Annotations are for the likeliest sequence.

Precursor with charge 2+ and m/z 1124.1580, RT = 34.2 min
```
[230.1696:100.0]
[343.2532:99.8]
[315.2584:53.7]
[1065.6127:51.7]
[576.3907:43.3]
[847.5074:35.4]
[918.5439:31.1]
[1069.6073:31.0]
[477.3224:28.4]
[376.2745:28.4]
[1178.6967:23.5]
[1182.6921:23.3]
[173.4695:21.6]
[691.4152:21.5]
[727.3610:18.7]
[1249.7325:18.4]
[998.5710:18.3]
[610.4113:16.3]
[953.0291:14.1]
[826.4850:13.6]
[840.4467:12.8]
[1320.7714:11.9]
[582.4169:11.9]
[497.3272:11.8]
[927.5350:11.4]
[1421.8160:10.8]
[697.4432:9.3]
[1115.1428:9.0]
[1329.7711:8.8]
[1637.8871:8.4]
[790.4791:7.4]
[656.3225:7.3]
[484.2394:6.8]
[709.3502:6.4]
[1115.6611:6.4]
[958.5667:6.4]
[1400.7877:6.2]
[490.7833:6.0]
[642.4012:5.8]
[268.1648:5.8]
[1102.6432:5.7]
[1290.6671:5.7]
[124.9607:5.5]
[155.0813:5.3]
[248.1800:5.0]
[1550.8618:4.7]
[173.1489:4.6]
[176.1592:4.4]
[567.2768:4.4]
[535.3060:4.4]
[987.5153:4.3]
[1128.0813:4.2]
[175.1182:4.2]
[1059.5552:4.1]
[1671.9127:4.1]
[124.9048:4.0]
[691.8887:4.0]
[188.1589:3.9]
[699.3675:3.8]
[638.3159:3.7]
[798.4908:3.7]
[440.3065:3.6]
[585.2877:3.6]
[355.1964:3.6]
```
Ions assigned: 376.2745 is y1 +K[TMT6plex] | 477.3224 is y2 +T | 576.3907 is y3 +V | 691.4152 is y4 +D | 790.4791 is y5 +V | 847.5074 is y6 +G | 918.5439 is y7 +A | 1065.6127 is y8 +F | 1178.6967 is y9 +I | 1249.7325 is y10 +A | 1320.7714 is y11 +A | 1421.8160 is y12 +T | 1550.8618 is y13 +E | 1637.8871 is y14 +S | 953.0291 is y17++ +PGI | 343.2532 is b1 +[TMT6plex]-L | 440.3065 is b2 +P | 497.3272 is b3 +G | 610.4113 is b4 +I | 697.4432 is b5 +S | 826.4850 is b6 +E | 927.5350 is b7 +T | 998.5710 is b8 +A | 1069.6073 is b9 +A | 1182.6921 is b10 +I | 1400.7877 is b12 +FA | 1671.9127 is b15 +GVD | 315.2584 is a1 | 582.4169 is a4 | 798.4908 is a6 | 1115.1428 is precursor-H2O++ | 155.0813 is PG internal | 268.1648 is PGI internal | 355.1964 is PGIS internal | 484.2394 is PGISE internal | 585.2877 is PGISET internal | 230.1696 is cleaved tag
Putative IDs:
- [TMT6plex]-LPGISETAAIFAGVDVTK[TMT6plex] (prob. 90%)
Formula: C97[13C]8H173N21[15N]2O30 | Calculated monoisotopic mass: 2246.2928 Da | Explained intensity: 82% | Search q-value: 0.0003 | Protein: Succinate dehydrogenase [ubiquinone] flavoprotein subunit, mitochondrial (CTHT_0057970, G0SCP6) | Location: 381-398 | Species: Chaetomium thermophilum | Precursor neutral mass: 2246.301 Da

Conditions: Biological source: Thermochaetoides thermophila. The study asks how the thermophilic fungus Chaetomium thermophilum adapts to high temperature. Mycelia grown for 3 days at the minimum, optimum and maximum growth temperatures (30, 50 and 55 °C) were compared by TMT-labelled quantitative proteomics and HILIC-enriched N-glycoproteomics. Sample details: strain: CGMCC 3.17990; material: mycelium; medium: CCM medium; time: 3 days growth; temperature: 30, 50 and 55 °C mixed in one TMT set; fraction: 17. Enzymatic digestion was performed using trypsin. Spectra from Q Exactive Plus, fragmentation method HCD.